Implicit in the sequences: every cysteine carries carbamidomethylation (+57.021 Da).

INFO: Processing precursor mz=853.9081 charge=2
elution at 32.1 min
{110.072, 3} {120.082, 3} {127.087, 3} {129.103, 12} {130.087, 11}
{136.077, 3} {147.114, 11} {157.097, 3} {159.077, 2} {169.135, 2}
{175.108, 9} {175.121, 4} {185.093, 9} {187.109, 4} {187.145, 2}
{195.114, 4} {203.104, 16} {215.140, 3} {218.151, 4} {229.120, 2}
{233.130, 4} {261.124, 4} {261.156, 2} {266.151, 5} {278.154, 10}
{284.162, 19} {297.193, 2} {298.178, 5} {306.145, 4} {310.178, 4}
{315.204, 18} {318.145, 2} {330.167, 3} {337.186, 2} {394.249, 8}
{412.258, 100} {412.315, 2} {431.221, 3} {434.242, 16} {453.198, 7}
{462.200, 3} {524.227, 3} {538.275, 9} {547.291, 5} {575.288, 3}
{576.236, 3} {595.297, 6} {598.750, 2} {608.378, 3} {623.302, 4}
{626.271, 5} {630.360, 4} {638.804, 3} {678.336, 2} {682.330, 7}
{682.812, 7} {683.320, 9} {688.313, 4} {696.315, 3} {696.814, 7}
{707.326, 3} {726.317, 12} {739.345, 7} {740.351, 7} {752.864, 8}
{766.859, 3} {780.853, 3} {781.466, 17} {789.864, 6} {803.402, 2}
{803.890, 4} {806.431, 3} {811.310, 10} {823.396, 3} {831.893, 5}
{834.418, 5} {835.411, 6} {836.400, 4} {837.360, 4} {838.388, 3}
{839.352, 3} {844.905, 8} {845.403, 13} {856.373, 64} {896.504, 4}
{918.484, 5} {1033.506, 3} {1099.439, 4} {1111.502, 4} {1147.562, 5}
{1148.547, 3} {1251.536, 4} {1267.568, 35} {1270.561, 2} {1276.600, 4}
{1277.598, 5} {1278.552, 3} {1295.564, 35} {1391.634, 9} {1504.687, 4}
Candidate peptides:
  TTLDENDCKPVPPAK plus a sodium ion in place of a proton (+21.982 Da), site not determined - 90%
Source protein: Succinate dehydrogenase [ubiquinone] flavoprotein subunit, mitochondrial (SDH12, Q5A1E8)
Taxon: Candida albicans
Ion assignments:
  147.114 y1
  218.151 y2
  315.204 y3
  412.258 y4
  608.378 y6
  896.504 y8
  1033.506 y9
  1147.562 y10
  1276.600 y11
  638.804 y11++
  1391.634 y12
  696.315 y12++
  752.864 y13++
  203.104 b2
  431.221 b4
  811.310 b7
  1099.439 b9
  598.750 b10++
  1295.564 b11
  696.814 b12++
  780.853 b14++
  129.103 y1-H2O
  130.087 y1-NH3
  297.193 y3-H2O
  394.249 y4-H2O
  185.093 b2-H2O
  298.178 b3-H2O
  1278.552 b11-NH3
  175.108 a2
  1267.568 a11
  844.905 parent-H2O++
  845.403 parent-NH3++
  187.145 internal TL-CO
  195.114 internal PP
  215.140 internal TL
  229.120 internal LD
  266.151 internal PPA
  330.167 internal TLD
  1277.598 y11 isotope

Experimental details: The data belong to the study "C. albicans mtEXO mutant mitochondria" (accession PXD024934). Sample organism: Candida albicans. Sample conditions: material: isolated mitochondria; extract: FASP trypsin digest. Protease: trypsin. Instrument: LTQ Orbitrap Elite; fragmentation: HCD.